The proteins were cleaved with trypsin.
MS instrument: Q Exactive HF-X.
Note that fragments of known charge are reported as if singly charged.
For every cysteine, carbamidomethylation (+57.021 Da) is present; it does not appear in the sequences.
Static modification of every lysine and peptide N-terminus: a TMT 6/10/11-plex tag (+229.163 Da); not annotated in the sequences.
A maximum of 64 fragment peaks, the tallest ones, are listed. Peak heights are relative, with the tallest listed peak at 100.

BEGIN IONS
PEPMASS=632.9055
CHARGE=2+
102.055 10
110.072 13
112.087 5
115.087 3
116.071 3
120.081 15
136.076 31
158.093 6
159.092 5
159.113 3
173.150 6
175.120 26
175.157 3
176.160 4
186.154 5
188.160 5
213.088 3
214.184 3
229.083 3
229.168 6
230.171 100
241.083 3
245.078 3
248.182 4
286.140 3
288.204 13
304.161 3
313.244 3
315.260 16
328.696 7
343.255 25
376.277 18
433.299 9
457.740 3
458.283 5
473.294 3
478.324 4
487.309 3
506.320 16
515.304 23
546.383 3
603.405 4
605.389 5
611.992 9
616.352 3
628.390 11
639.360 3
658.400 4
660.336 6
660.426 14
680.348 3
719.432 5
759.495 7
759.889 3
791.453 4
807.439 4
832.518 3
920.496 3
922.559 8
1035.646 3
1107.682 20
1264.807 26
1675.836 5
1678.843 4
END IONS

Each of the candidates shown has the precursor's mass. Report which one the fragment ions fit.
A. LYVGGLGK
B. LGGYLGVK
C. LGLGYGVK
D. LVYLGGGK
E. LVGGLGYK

A, that is, LYVGGLGK. b and y ions matched in the spectrum: 12 for A, 3 for B, 3 for C, 7 for D and 3 for E.

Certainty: secure
Peak identities: 136.076 -> Imm-Y; 230.171 -> cleaved tag; 315.260 -> a1; 343.255 -> b1; 376.277 -> y1; 433.299 -> y2; 478.324 -> a2; 506.320 -> b2; 546.383 -> y3; 603.405 -> y4; 605.389 -> b3; 660.426 -> y5; 719.432 -> b5; 759.495 -> y6; 832.518 -> b6; 922.559 -> y7; 1264.807 -> prec